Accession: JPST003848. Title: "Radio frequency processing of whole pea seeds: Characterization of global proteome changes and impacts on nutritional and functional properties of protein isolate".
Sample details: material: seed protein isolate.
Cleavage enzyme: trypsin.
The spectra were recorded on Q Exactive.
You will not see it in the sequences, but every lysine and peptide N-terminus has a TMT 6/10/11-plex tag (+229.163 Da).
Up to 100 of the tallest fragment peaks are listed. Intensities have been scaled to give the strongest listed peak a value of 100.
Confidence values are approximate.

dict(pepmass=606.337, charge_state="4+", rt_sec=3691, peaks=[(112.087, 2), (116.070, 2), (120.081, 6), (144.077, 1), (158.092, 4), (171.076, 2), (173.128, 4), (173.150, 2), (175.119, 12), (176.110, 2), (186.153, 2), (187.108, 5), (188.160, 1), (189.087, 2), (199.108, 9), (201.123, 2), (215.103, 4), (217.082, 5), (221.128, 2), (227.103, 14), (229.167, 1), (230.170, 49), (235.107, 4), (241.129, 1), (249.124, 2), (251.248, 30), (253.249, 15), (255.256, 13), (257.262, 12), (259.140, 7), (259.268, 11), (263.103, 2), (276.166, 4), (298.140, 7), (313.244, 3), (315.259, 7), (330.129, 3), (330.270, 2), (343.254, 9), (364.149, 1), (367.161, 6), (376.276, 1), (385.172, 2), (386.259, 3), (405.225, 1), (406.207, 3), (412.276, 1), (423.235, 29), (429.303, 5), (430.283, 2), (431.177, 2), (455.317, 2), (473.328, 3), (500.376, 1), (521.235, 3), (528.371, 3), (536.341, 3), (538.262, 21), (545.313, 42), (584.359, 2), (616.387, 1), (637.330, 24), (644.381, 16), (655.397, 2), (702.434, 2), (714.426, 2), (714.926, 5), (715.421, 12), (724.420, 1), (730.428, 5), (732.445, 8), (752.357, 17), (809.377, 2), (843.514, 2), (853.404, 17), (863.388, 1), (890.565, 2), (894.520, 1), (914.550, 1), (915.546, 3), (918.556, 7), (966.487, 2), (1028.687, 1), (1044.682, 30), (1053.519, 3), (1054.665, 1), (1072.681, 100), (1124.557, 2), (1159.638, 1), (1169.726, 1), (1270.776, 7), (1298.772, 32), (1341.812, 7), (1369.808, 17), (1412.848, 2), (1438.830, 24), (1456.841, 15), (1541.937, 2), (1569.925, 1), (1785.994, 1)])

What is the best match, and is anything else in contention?
ISDVAKPEASLTDVDFTR (prob. 0.99)

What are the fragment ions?
mz,ion
112.087,immonium R-NH3
120.081,immonium F
158.092,y_1-NH3+
173.128,internal-SL-CO
175.119,y_1+
187.108,internal-DV-CO
189.087,internal-TD-CO
199.108,internal-PE-CO
201.123,internal-SL
215.103,internal-DV
217.082,internal-TD
221.128,internal-FT-CO
227.103,internal-PE
230.170,cleaved tag
235.107,internal-DF-CO
249.124,internal-FT
259.140,y_2-NH3+
263.103,internal-DF
276.166,y_2+
298.140,internal-PEA
315.259,a_1+
330.129,internal-DVD
343.254,b_1+
364.149,internal-DFT
385.172,internal-PEAS
405.225,y_3-H2O+
406.207,y_3-NH3+
412.276,b_2-H2O+
423.235,y_3+
429.303,internal-AK
430.283,b_2+
431.177,internal-TDVD
455.317,internal-KP
521.235,y_4-NH3+
528.371,internal-VAK
538.262,y_4+
545.313,b_3+
584.359,internal-KPE
616.387,a_4+
637.330,y_5+
644.381,b_4+
655.397,internal-AKPE
715.421,b_5+
752.357,y_6+
853.404,y_7+
966.487,y_8+
1044.682,a_6+
1053.519,y_9+
1054.665,b_6-H2O+
1072.681,b_6+
1124.557,y_10+
1169.726,b_7+
1270.776,a_8+
1298.772,b_8+
1341.812,a_9+
1369.808,b_9+
1438.830,b_10-H2O+
1456.841,b_10+
1541.937,a_11+
1569.925,b_11+
1785.994,b_13+

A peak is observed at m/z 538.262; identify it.
mz=538.262; ion=y_4+; description=the last 4 residues (DFTR), charge 1+